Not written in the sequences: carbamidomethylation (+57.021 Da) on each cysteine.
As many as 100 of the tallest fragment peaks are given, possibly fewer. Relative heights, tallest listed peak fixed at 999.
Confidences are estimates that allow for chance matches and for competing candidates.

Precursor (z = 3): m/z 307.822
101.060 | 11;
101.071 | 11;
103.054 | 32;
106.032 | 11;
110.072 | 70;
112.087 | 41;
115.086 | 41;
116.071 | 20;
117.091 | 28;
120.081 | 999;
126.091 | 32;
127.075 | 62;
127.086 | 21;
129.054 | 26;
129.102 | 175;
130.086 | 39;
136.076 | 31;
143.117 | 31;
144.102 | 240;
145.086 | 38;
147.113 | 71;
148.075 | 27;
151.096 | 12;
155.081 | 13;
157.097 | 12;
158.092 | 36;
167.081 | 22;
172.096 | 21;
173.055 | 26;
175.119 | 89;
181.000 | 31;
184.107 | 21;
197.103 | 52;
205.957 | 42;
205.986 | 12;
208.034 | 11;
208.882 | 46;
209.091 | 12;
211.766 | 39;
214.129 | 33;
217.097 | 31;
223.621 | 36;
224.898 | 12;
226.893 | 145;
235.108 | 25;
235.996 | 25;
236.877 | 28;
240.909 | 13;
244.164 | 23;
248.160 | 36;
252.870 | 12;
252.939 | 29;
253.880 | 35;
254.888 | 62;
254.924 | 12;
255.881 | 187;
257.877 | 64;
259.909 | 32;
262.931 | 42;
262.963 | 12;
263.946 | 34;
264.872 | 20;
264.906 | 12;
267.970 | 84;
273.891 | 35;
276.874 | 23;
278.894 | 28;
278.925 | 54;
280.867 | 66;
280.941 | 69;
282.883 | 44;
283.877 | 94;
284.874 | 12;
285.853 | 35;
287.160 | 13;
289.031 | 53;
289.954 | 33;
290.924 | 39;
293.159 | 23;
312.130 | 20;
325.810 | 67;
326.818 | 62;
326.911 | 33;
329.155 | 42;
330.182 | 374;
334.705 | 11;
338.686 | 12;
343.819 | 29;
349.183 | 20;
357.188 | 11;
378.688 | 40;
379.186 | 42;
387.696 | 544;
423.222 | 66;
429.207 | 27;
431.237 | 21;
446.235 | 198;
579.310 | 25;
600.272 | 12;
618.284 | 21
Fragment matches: imm(F) (120.081); y7^2+ (387.696); y6^2+ (330.182); y4 (446.235); y1 (175.119); int(DGR) (329.155); y7-NH3^2+ (379.186); imm(R-NH3) (112.087); y7-H2O^2+ (378.688); y4^2+ (223.621); y1-NH3 (158.092); int(GR) (214.129); y4-NH3 (429.207); int(DG) (173.055); a2 (235.108); y5-NH3^2+ (293.159); y3 (349.183)
Proposed peptides:
1) FDGRPSSR - 98%
Formula: C38H60N14O13
Precursor neutral mass: 920.444 Da
Order not fixed by the main ion series: G3-R4

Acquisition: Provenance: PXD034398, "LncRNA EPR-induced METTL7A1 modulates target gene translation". The material is from Mus musculus. The proteins were cleaved with trypsin. Instrument | Q Exactive.